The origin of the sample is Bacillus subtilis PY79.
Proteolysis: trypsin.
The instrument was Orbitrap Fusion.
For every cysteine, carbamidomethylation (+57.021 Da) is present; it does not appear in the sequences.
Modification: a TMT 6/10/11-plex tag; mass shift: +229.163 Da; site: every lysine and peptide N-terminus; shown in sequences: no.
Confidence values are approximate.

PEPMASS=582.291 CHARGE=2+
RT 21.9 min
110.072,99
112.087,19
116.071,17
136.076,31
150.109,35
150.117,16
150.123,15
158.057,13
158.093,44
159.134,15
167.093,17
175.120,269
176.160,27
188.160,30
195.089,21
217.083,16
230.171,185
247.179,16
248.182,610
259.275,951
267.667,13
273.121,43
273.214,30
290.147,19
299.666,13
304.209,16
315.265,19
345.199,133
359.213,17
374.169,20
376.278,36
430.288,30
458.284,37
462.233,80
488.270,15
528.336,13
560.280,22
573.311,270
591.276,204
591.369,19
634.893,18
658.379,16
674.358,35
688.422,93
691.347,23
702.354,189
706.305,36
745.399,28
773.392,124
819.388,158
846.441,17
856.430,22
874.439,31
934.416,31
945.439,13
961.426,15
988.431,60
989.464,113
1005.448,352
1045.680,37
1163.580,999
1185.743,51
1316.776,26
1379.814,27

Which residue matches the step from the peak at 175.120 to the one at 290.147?
The spacing comes out at 115.027. That corresponds to aspartate (D), residue mass 115.027.

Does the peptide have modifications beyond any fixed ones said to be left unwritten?
No, none to report.

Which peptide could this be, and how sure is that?
1. DIDEATDR | 99%

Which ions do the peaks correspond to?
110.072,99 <?>
112.087,19 <immonium R-NH3>
116.071,17 <?>
136.076,31 <?>
150.109,35 <?>
150.117,16 <?>
150.123,15 <?>
158.057,13 <?>
158.093,44 <y1-NH3>
159.134,15 <?>
167.093,17 <?>
175.120,269 <y1>
176.160,27 <?>
188.160,30 <?>
195.089,21 <?>
217.083,16 <?>
230.171,185 <whole tag>
247.179,16 <?>
248.182,610 <?>
259.275,951 <?>
267.667,13 <?>
273.121,43 <y2-NH3>
273.214,30 <?>
290.147,19 <y2>
299.666,13 <?>
304.209,16 <?>
315.265,19 <?>
345.199,133 <b1>
359.213,17 <?>
374.169,20 <y3-NH3>
376.278,36 <?>
430.288,30 <a2>
458.284,37 <b2>
462.233,80 <y4>
488.270,15 <?>
528.336,13 <?>
560.280,22 <?>
573.311,270 <b3>
591.276,204 <y5>
591.369,19 <?>
634.893,18 <?>
658.379,16 <?>
674.358,35 <a4>
688.422,93 <?>
691.347,23 <?>
702.354,189 <b4>
706.305,36 <y6>
745.399,28 <a5>
773.392,124 <b5>
819.388,158 <y7>
846.441,17 <a6>
856.430,22 <b6-H2O>
874.439,31 <b6>
934.416,31 <?>
945.439,13 <?>
961.426,15 <?>
988.431,60 <?>
989.464,113 <b7>
1005.448,352 <?>
1045.680,37 <?>
1163.580,999 <precursor>
1185.743,51 <?>
1316.776,26 <?>
1379.814,27 <?>

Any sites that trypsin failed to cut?
Count: 0.

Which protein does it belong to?
ATP-dependent zinc metalloprotease FtsH (ftsH, P37476), residues 393 to 400.

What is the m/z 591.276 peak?
The annotation at m/z 591.276 is y5, which stands for the last 5 residues (EATDR), charge 1+.